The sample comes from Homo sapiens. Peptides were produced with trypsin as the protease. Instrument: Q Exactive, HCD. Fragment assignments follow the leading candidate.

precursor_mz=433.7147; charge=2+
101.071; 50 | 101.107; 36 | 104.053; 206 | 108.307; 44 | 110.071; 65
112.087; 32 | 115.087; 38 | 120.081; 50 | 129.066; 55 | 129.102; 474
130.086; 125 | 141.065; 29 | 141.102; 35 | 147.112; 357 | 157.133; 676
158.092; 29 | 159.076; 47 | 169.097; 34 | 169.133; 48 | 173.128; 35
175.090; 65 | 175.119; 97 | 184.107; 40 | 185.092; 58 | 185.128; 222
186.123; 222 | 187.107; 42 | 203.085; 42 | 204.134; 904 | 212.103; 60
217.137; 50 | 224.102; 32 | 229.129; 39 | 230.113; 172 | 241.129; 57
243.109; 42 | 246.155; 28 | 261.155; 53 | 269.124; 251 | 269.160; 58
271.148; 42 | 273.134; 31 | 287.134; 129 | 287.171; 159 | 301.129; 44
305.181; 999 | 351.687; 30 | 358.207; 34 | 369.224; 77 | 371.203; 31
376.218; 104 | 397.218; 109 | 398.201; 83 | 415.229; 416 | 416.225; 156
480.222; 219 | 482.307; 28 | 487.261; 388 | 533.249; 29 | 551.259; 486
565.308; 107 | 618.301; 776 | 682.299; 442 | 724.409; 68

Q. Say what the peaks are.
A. immonium M at 104.053, immonium R-NH3 at 112.087, a_2 at 157.133, y_1-NH3 at 158.092, y_1 at 175.119, b_2 at 185.128, y_2-NH3 at 229.129, y_2 at 246.155, y_4-CH4SO at 416.225, y_4 at 480.222, y_5-CH4SO at 487.261, y_5-H2O at 533.249, y_5 at 551.259, y_6-CH4SO at 618.301, y_6 at 682.299

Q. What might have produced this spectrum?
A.
1) ALMASM[Oxidation]AR 99%

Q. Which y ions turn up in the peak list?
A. y1, y2, y4, y5 and y6.

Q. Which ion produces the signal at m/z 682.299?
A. You are looking at y_6 at m/z 682.299, which corresponds to the last 6 residues (MASMAR), charge 1+.

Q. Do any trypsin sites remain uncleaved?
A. None.

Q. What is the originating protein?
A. Melanoma-associated antigen D2 (MAGED2, Q9UNF1), residues 208 to 215.